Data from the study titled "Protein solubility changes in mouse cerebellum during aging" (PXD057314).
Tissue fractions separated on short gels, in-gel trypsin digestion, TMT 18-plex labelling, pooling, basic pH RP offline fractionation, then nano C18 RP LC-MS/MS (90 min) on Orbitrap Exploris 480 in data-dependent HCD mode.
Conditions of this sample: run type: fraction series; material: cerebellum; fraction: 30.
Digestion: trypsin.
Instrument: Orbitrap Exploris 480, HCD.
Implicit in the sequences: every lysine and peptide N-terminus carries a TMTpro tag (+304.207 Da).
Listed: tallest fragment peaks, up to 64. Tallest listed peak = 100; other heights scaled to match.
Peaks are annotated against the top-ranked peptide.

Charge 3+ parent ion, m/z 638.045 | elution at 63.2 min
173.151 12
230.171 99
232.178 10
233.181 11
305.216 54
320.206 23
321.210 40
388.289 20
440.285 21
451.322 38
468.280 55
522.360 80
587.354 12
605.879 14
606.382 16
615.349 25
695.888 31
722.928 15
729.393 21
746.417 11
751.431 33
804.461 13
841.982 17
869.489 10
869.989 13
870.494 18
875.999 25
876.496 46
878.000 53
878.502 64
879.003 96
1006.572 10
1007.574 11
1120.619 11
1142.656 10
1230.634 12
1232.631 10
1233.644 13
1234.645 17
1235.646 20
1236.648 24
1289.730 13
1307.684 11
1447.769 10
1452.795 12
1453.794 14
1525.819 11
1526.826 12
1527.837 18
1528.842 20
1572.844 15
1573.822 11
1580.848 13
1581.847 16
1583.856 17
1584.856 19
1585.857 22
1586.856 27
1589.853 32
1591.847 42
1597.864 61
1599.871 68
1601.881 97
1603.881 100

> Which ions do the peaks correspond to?
y1 +K 451.32
y2 +A 522.36
y4 +ND 751.43
y7++ +FNK 722.93
b1 +Y 468.28
b2 +F 615.35
b3 +N 729.39
b6++ +KND 695.89
a1 440.29
a2 587.35
cleaved tag 305.22

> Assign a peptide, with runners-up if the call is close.
  YFNKNDAK: 0.99

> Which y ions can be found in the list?
y1, y2, y4 and y7.

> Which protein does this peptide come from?
ArfGAP with dual PH domains 1 (Adap1, E9PY16), residues 162 to 169.

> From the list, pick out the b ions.
b1, b2, b3 and b6.